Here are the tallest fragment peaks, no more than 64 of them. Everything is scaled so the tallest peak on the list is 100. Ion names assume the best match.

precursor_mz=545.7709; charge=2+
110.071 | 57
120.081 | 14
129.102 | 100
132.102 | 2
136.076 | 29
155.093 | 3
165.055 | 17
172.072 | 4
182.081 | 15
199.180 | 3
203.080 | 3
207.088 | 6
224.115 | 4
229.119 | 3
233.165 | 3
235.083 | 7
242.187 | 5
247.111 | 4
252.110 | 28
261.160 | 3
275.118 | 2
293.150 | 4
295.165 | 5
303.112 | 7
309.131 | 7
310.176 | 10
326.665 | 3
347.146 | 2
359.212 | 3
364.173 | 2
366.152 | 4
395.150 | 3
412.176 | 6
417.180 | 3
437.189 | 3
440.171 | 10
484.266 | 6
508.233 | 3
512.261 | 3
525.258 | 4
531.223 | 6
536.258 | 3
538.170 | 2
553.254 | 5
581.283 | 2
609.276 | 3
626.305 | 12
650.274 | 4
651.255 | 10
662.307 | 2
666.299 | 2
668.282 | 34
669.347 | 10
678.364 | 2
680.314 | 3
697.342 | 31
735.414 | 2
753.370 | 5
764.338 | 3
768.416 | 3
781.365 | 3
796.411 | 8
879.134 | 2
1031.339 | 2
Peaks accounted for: y1 = 182.081; y2 = 310.176; b2 = 252.110; b3 = 309.131; b4 = 440.171; b5 = 553.254; b6 = 668.282; b7 = 781.365; y2-17 = 293.150; b2-17 = 235.083; b6-18 = 650.274; b6-17 = 651.255; b7-17 = 764.338; a2 = 224.115; a4 = 412.176; a5 = 525.258; a7 = 753.370; internal-NG = 172.072; internal-ID = 229.119; internal-LK = 242.187; internal-NGM = 303.112; internal-GMID = 417.180; H immonium = 110.071; Y immonium = 136.076
Call: HNGMIDLKY
Chance of being right: 99%
Lower-ranked matches: none
Mods: none
Molecular formula: C48H75N13O14S
Theoretical neutral mass: 1089.5277 Da
Error: -0.4 ppm
Cleavages seen: 7 of 8
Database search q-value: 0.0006
From protein: Sodium/potassium-transporting ATPase subunit beta-3 (ATP1B3, P54709)
Position in protein: 206-214
Protein's organism: Homo sapiens
Residues whose order the peaks leave open: H1-N2

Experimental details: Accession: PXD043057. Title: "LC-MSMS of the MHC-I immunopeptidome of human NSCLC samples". The material is from Homo sapiens. Sample conditions: material: lung tumor tissue; clinical group: non-small cell lung carcinoma; extract: MHC class I immunoprecipitation (W6/32), eluted peptides. These peptides were analyzed without prior protease digestion. Instrument of acquisition: orbitrap.